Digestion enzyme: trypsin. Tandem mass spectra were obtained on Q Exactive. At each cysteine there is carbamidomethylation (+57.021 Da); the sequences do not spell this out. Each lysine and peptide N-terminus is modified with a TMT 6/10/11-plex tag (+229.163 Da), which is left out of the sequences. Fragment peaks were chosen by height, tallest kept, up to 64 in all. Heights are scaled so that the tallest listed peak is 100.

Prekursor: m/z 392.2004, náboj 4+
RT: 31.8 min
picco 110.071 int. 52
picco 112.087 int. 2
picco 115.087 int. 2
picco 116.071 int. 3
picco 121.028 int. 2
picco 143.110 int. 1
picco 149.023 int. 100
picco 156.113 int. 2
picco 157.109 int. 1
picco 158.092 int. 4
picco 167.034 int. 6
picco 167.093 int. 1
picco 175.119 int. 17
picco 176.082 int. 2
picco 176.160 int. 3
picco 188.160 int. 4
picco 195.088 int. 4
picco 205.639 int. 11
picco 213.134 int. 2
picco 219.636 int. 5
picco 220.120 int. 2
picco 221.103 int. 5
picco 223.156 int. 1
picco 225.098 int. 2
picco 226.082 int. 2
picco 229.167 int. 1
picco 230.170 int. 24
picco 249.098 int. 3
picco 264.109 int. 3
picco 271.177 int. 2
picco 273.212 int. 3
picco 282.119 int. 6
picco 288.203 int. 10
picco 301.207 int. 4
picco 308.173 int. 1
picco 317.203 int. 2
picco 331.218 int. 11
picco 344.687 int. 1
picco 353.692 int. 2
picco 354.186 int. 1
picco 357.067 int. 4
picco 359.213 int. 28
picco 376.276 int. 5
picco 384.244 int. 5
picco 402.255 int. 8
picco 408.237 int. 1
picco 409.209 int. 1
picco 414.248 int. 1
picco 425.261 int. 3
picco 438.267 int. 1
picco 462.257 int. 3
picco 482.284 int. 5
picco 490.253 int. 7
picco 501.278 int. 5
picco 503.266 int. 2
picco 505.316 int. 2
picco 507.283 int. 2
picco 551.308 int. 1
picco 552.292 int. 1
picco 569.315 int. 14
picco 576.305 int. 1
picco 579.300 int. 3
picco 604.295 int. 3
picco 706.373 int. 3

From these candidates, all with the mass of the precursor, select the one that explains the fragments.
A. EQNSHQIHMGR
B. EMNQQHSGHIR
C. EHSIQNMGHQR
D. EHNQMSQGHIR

B
Matched b and y ion counts: 3 for A, 11 for B, 3 for C and 7 for D.

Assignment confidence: 99%
Assigned peaks: 110.07 is imm(H), 112.09 is imm(R-NH3), 157.11 is y1-H2O, 158.09 is y1-NH3, 167.09 is int(GH-CO), 175.12 is y1, 195.09 is int(GH), 213.13 is y3++, 225.10 is int(HS), 230.17 is cleaved tag, 264.11 is int(HSG-H2O), 271.18 is y2-NH3, 282.12 is int(HSG), 288.20 is y2, 308.17 is int(GHI), 331.22 is a1, 344.69 is y6-H2O++, 353.69 is y6++, 359.21 is b1, 408.24 is y3-NH3, 409.21 is y7-NH3++, 425.26 is y3, 462.26 is a2, 482.28 is y4, 490.25 is b2, 551.31 is y5-H2O, 552.29 is y5-NH3, 569.32 is y5, 576.31 is a3, 604.30 is b3, 706.37 is y6